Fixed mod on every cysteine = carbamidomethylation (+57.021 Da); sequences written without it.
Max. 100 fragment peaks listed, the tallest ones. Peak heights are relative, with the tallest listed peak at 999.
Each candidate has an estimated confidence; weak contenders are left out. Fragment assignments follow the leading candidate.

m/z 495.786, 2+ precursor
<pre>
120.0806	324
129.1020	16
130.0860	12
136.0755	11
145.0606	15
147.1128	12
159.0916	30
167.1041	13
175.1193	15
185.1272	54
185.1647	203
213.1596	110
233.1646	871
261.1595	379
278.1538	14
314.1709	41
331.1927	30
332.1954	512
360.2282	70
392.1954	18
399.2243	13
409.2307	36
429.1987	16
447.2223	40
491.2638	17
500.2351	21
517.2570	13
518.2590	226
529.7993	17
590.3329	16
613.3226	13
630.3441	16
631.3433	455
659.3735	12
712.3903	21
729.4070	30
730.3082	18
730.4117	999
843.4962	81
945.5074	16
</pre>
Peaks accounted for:
ion	m/z
Imm-F	120.0806
y1	185.1272
int. IV-CO	185.1647
int. IV	213.1596
a2	233.1646
b2	261.1595
y2	332.1954
b3	360.2282
int. VIAD	399.2243
y3	447.2223
y4	518.2590
y5	631.3433
b6	659.3735
y6	730.4117
y7	843.4962
Peptide candidates:
1) FIVIADFR[+10.0083] (0.99)
Modified residues: a heavy SILAC label on R8
Chemical formula: C42[13C]6H73N7[15N]4O11
Calculated mass: 989.5574 Da
Matched intensity: 90%
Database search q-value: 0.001
Source protein: Ribose-5-phosphate isomerase (RPIA, P49247)
Species: Homo sapiens
Residues whose order the peaks leave open: none

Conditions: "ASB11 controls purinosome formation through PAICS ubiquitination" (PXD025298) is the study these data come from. Sampled organism(s): Homo sapiens. Experimental condition: material: kidney cells; treatment: proteasome inhibitor MG132; dose: 1 mM; time: 16 hours; medium: SILAC DMEM with 10% dialyzed fetal bovine serum; extract: K-ε-GG ubiquitin remnant peptide enrichment; method: SILAC (heavy Arg10/Lys6 vs light), Orbitrap Elite; silac mix: ASB11 overexpression (heavy) vs empty vector (light). Proteins were digested with trypsin. Ion dissociation was performed by HCD.